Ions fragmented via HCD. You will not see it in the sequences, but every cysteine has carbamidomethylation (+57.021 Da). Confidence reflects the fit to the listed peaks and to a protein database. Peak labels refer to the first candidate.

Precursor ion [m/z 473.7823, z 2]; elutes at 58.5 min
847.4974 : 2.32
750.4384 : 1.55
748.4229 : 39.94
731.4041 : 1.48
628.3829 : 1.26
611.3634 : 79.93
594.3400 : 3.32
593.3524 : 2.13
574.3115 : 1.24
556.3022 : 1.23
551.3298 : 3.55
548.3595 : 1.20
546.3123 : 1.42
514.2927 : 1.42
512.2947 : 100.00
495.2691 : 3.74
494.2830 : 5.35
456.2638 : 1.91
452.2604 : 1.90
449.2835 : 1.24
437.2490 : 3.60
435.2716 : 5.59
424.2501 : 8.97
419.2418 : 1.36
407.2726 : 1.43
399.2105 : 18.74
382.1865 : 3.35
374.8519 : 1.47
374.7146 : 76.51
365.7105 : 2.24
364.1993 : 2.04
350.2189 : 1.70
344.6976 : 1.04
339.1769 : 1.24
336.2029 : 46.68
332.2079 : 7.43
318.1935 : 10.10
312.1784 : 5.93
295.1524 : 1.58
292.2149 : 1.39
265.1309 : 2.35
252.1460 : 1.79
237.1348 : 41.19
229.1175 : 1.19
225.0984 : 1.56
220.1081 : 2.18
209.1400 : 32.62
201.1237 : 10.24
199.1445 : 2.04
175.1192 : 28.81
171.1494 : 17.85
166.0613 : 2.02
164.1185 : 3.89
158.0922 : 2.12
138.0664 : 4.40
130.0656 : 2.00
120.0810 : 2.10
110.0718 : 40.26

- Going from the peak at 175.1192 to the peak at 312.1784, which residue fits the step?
  Gap 137.0592: histidine (H), residue mass 137.0589.

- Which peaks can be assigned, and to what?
  175.1192 is y(1) +R, 312.1784 is y(2) +H, 399.2105 is y(3) +S, 512.2947 is y(4) +L, 611.3634 is y(5) +V, 748.4229 is y(6) +H, 374.7146 is y(6)^2+, 847.4974 is y(7) +V, 424.2501 is y(7)^2+, 199.1445 is b(2) +VV, 336.2029 is b(3) +H, 435.2716 is b(4) +V, 548.3595 is b(5) +L, 158.0922 is y(1)-17, 295.1524 is y(2)-17, 382.1865 is y(3)-17, 494.2830 is y(4)-18, 495.2691 is y(4)-17, 593.3524 is y(5)-18, 594.3400 is y(5)-17, 365.7105 is y(6)-18^2+, 171.1494 is a(2), 201.1237 is internal LS, 209.1400 is internal VH-28, 225.0984 is internal SH, 237.1348 is internal VH, 350.2189 is internal HVL, 437.2490 is internal HVLS, 110.0718 is imm(H)

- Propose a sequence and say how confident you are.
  {"VVHVLSHR": 0.99}

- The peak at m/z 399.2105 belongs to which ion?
  At m/z 399.2105: y(3), corresponding to the last 3 residues (SHR), charge 1+.

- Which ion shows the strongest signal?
  The signal at m/z 512.2947 is annotated y(4): the last 4 residues (LSHR), charge 1+.

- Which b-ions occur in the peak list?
  b2, b3, b4 and b5.

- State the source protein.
  MTOR-associated protein MEAK7 (MEAK7, Q6P9B6), residues 137 to 144.